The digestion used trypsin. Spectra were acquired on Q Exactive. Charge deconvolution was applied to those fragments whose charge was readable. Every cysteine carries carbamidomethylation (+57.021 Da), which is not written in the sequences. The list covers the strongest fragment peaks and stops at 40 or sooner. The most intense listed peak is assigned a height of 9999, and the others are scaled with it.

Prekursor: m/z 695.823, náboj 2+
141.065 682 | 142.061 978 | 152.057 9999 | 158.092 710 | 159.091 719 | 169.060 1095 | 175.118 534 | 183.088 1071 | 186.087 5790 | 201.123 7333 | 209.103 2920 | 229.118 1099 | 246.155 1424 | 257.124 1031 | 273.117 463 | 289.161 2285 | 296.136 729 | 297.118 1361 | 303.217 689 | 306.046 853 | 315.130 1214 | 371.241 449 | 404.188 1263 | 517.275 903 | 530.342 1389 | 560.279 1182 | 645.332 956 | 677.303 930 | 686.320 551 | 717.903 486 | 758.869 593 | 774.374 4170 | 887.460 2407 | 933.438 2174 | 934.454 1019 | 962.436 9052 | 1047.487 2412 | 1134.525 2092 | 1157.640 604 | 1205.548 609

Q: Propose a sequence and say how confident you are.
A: ANASCLEQIDNR
Reliability: 0.99

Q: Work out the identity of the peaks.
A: 186.087 [b2] | 774.374 [y6] | 1047.487 [y8] | 887.460 [y7] | 289.161 [y2] | 1134.525 [y9] | 404.188 [y3] | 169.060 [b2-NH3] | 257.124 [b3] | 645.332 [y5] | 517.275 [y4] | 158.092 [a2] | 1205.548 [y10] | 175.118 [y1] | 273.117 [internal NAS]

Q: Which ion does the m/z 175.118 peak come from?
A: The peak at m/z 175.118 is the ion y1, which here means the last residue (R), charge 1+.

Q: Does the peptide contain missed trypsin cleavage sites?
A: Zero.

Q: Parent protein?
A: Endocytosis protein RME-8 (rme-8, G5ED36), residues 136 to 147.